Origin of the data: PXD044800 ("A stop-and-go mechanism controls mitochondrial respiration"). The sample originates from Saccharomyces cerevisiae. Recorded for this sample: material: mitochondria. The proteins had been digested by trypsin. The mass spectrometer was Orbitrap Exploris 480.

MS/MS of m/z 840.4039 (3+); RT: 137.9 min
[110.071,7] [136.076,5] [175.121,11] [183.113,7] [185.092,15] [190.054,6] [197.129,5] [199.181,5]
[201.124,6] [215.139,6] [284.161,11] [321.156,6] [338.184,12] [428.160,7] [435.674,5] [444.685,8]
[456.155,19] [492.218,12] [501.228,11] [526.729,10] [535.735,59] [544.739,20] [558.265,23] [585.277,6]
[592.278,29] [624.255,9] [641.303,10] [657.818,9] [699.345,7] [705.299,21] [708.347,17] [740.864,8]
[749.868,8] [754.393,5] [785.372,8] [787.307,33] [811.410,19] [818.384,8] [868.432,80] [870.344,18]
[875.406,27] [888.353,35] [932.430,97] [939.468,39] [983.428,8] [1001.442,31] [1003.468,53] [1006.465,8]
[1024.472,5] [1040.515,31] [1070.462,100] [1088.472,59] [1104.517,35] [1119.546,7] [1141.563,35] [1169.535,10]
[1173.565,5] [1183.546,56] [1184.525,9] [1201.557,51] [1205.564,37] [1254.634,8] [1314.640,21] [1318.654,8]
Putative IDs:
  [Acetyl]-M[Oxidation]EHPAYTLSLLTTAGGLM[Oxidation]GYYR	near certain
PTMs: acetylation on the N-terminus, oxidation on M1 and oxidation on M18; Formula: C112H171N27O35S2; Error: +1.0 ppm; Matched intensity: 93%; Cleavages seen: 18 of 21; From protein: TMEM14 protein homolog YJR085C (YJR085C, P47131); Residues: 1-22; Species: Saccharomyces cerevisiae; Precursor neutral mass: 2518.190 Da; Order not fixed by the main ion series: E2-H3, P4-A5, G19-Y20
Explained peaks:
  1070.462 b9-H2O
  932.430 y8
  868.432 y8-CH4SO
  1088.472 b9
  535.735 b9-H2O^2
  1183.546 b10-H2O
  1003.468 y9
  1201.557 b10
  939.468 y17-H2O^2
  1205.564 y11
  1104.517 y10
  1141.563 y11-CH4SO
  888.353 b7
  787.307 b6
  1040.515 y10-CH4SO
  1001.442 b8
  592.278 b10-H2O^2
  875.406 y7
  558.265 y4
  1314.640 b11
  705.299 y5
  544.739 b9^2
  811.410 y7-CH4SO
  456.155 b3
  870.344 b7-H2O
  708.347 b12^2
  338.184 y2
  492.218 b8-H2O^2
  501.228 b8^2
  175.121 y1
  641.303 y5-CH4SO
  624.255 b5
  657.818 b11^2
  983.428 b8-H2O
  1318.654 y12
  785.372 b14-H2O^2
  818.384 y6
  749.868 b13-H2O^2
  444.685 b7^2
  110.071 imm H
  699.345 b12-H2O^2
  428.160 a3
  183.113 LS-H2O internal
  190.054 b1
  215.139 TL internal
  201.124 LS internal
  321.156 y2-NH3
  754.393 y6-CH4SO
  197.129 TL-H2O internal
  1024.472 b9-CH4SO
  435.674 b7-H2O^2
  136.076 imm Y
  1173.565 a10